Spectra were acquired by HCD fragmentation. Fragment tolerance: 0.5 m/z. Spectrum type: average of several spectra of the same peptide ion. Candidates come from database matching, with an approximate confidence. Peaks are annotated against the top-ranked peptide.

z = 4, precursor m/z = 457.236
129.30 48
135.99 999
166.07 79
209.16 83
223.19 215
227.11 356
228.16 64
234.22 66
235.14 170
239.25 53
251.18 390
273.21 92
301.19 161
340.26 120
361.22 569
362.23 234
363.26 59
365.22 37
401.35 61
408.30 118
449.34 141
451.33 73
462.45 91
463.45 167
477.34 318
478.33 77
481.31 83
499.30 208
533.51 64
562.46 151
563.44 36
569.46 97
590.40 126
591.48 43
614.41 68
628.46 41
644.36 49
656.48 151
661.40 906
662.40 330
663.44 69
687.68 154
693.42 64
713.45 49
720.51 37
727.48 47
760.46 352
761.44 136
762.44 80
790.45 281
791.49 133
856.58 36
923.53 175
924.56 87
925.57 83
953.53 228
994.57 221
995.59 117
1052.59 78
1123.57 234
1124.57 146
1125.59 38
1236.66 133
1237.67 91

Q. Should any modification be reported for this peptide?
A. No, none.

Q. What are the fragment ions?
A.
361.22 y3
661.40 y5
760.46 y6
923.53 y7
462.45 y7(2+)
994.57 y8
1123.57 y9
562.46 y9(2+)
1236.66 y10
687.68 y11(2+)
340.26 b3
590.40 b5
273.21 y2-NH3
481.31 y4-NH3
644.36 y5-NH3
135.99 imm Y
591.48 b5 isotope
662.40 y5 isotope
761.44 y6 isotope
924.56 y7 isotope
995.59 y8 isotope
1124.57 y9 isotope
1237.67 y10 isotope

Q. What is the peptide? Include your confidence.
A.
1. LPELHLEAYVYHADR (99%)

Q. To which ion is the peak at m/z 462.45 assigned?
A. The ion y7(2+) gives the peak at m/z 462.45; it corresponds to the last 7 residues (YVYHADR), charge 2+.

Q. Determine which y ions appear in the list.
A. y3, y5, y6, y7, y8, y9, y10 and y11.

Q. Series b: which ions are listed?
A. b3 and b5.

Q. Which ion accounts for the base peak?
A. Peak m/z 135.99 -> imm Y: the immonium ion of tyrosine.